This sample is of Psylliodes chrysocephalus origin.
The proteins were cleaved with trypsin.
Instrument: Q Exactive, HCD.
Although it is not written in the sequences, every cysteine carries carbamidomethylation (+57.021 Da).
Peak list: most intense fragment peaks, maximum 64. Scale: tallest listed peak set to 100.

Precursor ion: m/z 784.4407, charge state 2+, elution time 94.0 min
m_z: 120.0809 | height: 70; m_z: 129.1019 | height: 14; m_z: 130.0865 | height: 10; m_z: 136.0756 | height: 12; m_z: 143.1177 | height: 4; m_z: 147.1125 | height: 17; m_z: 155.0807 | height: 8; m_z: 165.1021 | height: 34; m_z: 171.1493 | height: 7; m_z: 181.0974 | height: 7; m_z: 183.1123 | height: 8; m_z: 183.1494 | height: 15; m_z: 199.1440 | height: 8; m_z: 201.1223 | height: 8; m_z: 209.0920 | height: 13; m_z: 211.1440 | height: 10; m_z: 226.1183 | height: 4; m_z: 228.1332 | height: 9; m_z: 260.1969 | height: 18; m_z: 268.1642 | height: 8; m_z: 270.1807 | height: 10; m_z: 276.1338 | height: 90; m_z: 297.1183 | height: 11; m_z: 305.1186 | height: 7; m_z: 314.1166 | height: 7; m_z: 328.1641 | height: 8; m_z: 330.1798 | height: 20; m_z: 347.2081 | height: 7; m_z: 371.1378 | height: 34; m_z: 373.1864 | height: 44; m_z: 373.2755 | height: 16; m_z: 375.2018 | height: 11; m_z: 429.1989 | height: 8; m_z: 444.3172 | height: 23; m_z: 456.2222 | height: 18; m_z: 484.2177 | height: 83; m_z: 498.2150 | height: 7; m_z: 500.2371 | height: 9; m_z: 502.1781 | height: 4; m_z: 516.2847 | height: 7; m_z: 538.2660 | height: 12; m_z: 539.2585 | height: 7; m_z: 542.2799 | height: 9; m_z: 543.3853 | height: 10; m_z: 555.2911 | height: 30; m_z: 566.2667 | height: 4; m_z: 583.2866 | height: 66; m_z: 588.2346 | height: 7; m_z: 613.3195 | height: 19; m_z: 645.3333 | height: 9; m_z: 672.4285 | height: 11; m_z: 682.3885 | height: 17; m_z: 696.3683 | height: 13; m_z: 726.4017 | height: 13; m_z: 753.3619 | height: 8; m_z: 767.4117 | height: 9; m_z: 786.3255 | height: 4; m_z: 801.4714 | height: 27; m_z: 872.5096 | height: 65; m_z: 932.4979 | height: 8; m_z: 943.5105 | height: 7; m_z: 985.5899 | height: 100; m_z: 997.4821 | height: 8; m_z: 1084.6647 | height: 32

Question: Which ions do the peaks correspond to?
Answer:
y1 147.1125
y2 260.1969
y4 444.3172
y5 543.3853
y6 672.4285
y7 801.4714
y8 872.5096
y9 985.5899
y10 1084.6647
b2 209.0920
b4 484.2177
b5 583.2866
b6 696.3683
b7 767.4117
y1-H2O 129.1019
y1-NH3 130.0865
a2 181.0974
a3 328.1641
a4 456.2222
a5 555.2911
int. QV 228.1332
int. FQ 276.1338
int. PFQ 373.1864
int. FQV 375.2018
int. AEEV 429.1989
Imm-F 120.0809

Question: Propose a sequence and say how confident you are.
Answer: [Gln->pyro-Glu]-QPFQVLAEEVALLK 0.99

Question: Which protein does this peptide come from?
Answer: Myosin light chain kinase, smooth muscle (PSYICH_LOCUS3362, A0A9P0G9M1), residues 6786 to 6799.